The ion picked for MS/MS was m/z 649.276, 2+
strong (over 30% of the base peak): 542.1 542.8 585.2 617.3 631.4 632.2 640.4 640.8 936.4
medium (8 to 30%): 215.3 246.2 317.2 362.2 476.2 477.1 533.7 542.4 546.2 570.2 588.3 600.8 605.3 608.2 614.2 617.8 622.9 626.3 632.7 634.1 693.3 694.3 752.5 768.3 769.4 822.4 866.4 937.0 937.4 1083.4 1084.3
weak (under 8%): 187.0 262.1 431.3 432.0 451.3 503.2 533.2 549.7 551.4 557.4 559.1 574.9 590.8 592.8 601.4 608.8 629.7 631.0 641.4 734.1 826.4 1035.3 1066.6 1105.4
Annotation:
246.2 y2 +AR
317.2 y3 +A
546.2 y5 +ND
693.3 y6 +M[Oxidation]
822.4 y7 +E
936.4 y8 +N
1083.4 y9 +M[Oxidation]
542.1 y9++
215.3 b2 +TI
362.2 b3 +M[Oxidation]
476.2 b4 +N
605.3 b5 +E
866.4 b7 +M[Oxidation]N
533.2 y9-H2O++
588.3 b5-NH3
1035.3 b9-NH3
1105.4 b10-H2O
640.4 parent-H2O++
694.3 y6 M+1
1084.3 y9 M+1
Call: TIM[Oxidation]NEM[Oxidation]NDAAR [firm]
PTMs: oxidation on M3 and oxidation on M6
Molecular formula: C49H84N16O21S2
Monoisotopic mass: 1296.5438 Da
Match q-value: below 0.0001
From protein: Uncharacterized protein (AB1Y20_003966, A0AB34J8I8)
Neutral mass: 1296.537 Da

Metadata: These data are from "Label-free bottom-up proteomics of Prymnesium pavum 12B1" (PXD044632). The sample derives from Prymnesium parvum. Recorded for this sample: strain: 12B1; material: lyophilized cell pellet; extract: tryptic peptides (urea/SDS lysate). The proteins had been digested by trypsin. Data were collected with CID fragmentation on Orbitrap Fusion. Fragment tolerance: 0.5 m/z.